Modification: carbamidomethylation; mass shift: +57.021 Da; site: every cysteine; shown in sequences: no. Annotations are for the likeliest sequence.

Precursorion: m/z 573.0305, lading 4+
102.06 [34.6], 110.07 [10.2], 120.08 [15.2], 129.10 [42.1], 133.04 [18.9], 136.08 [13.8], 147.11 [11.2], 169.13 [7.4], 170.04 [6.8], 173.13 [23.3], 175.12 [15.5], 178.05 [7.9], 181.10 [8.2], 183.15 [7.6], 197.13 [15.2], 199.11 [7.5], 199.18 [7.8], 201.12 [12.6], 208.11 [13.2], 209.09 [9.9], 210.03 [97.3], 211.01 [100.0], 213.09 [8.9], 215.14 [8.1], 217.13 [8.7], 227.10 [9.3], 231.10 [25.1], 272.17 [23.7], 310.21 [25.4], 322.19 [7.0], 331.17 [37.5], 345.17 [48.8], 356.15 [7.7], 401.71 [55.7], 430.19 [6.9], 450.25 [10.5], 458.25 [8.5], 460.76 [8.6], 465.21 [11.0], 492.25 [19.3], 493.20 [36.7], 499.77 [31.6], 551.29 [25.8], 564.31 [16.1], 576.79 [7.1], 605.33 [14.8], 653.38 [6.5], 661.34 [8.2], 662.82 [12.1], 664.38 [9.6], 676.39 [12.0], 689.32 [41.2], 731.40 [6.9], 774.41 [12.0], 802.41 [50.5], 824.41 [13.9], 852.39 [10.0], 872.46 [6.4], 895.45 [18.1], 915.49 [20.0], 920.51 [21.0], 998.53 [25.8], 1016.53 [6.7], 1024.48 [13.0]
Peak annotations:
| m/z | ion |
|---|---|
| 175.12 | y(1) |
| 322.19 | y(2) |
| 450.25 | y(3) |
| 551.29 | y(4) |
| 824.41 | y(6) |
| 895.45 | y(7) |
| 1024.48 | y(8) |
| 576.79 | y(9)^2 |
| 662.82 | y(11)^2 |
| 492.25 | b(4) |
| 605.33 | b(5) |
| 852.39 | b(7) |
| 689.32 | b(12)-17^2 |
| 102.06 | imm E |
| 120.08 | imm F |
| 133.04 | imm C(cam) |
| 136.08 | imm Y |
Peptide: KAEYLCSIGDKEACLTQFR [0.99]
Modifications: only the fixed ones
Molecular formula: C98H157N27O32S2
Calculated mass: 2288.0929 Da
Mass error: -0.0 ppm
Matched intensity: 23%
Backbone bonds with an ion: 12 of 18
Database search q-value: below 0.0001
Protein: 26S proteasome non-ATPase regulatory subunit 6 (DPMN_118312, A0A9D4GGJ0)
Neutral mass: 2288.093 Da
Residues whose order the peaks leave open: K1-Y4, C6-S7, G9-D10, C14-L15

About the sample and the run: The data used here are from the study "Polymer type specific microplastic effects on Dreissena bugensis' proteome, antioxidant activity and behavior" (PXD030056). The specimen is from Dreissena rostriformis bugensis. Recorded for this sample: material: digestive gland. Digestion protease: trypsin. Instrument for these spectra: Q Exactive HF-X.